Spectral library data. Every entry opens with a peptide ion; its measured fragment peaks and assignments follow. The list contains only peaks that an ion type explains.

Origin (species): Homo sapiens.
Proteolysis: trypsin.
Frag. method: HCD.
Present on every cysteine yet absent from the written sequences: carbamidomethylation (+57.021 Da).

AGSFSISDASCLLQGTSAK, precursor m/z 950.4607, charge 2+
120.08   37 "immonium F"
129.10   8 "y1-H2O"
147.11   9 "y1"
198.09   7 "b3-H2O"
216.10   15 "b3"
218.15   6 "y2"
235.11   7 "int(SF)"
305.18   18 "y3"
335.17   14 "a4"
345.16   11 "b4-H2O"
363.17   7 "b4"
406.23   6 "y4"
432.19   20 "b5-H2O"
450.20   14 "b5"
463.25   41 "y5"
545.27   14 "b6-H2O"
574.28   8 "y6-NH3"
591.31   27 "y6"
704.39   20 "y7"
747.33   6 "b8-H2O"
817.48   10 "y8"
977.51   19 "y9"
1064.54   43 "y10"
1135.58   27 "y11"
1250.61   31 "y12"
1319.63   9 "y13-H2O"
1320.62   6 "y13-NH3"
1337.64   100 "y13"
1450.72   21 "y14"
1537.75   19 "y15"
Conf.: 0.99

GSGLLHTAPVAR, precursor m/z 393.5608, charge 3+
110.07   45 "immonium H"
117.07   27 "a2"
127.05   7 "b2-H2O"
143.12   11 "int(GL-CO)"
145.06   21 "b2"
158.09   6 "y1-NH3"
169.13   11 "int(PV-CO)"
171.11   7 "int(GL)"
175.12   30 "y1"
184.07   10 "b3-H2O"
197.13   7 "int(PV)"
221.64   17 "y4^2"
223.16   8 "int(LH-CO)"
229.13   8 "y2-NH3"
239.11   11 "int(HT)"
246.16   15 "y2"
251.15   37 "int(LH)"
268.17   6 "int(APV)"
345.23   18 "y3"
367.21   61 "y7-H2O^2"
376.21   20 "y7^2"
421.26   6 "int(GLLH)"
423.75   21 "y8-H2O^2"
425.25   13 "y4-NH3"
442.28   100 "y4"
508.81   10 "y10-H2O^2"
513.32   53 "y5"
517.81   9 "y10^2"
596.35   10 "y6-H2O"
614.36   100 "y6"
733.41   14 "y7-H2O"
751.42   30 "y7"
Conf.: 0.99

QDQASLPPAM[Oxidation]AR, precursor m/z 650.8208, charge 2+
226.08   5 "b2-H2O"
227.07   3 "b2-NH3"
244.09   7 "b2"
315.13   3 "int(DQA)"
354.14   4 "b3-H2O"
355.13   19 "b3-NH3"
372.15   7 "b3"
425.18   4 "b4-H2O"
426.16   10 "b4-NH3"
443.19   3 "b4"
512.21   3 "b5-H2O"
513.20   4 "b5-NH3"
530.22   2 "b5"
561.29   4 "y5"
594.34   25 "y6-CH4SO"
625.29   12 "b6-H2O"
641.81   2 "precursor-H2O^2"
642.32   3 "precursor-H2O^2+i"
643.31   6 "b6"
658.34   100 "y6"
707.42   1 "y7-CH4SO"
771.42   9 "y7"
794.45   4 "y8-CH4SO"
858.45   14 "y8"
865.49   2 "y9-CH4SO"
929.49   6 "y9"
1057.55   2 "y10"
Conf.: 0.99

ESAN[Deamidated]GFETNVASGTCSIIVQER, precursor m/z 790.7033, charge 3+
102.06   10 "a1"
120.08   17 "immonium F"
159.08   9 "int(SA)"
175.12   18 "y1"
187.07   10 "int(AN[Deamidated])"
304.16   10 "y2"
341.22   11 "int(IVQ)"
432.22   31 "y3"
442.16   11 "b5-H2O"
531.29   65 "y4"
589.23   10 "b6-H2O"
607.24   9 "b6"
616.31   10 "y11-H2O^2"
644.37   100 "y5"
718.27   9 "b7-H2O"
736.28   10 "b7"
757.46   32 "y6"
844.49   56 "y7"
951.37   13 "b9"
1004.52   38 "y8"
1032.43   15 "b10-H2O"
1050.44   13 "b10"
1105.57   11 "y9"
1162.59   17 "y10"
1231.61   9 "y11-H2O"
1249.62   31 "y11"
1320.66   12 "y12"
Conf.: 0.99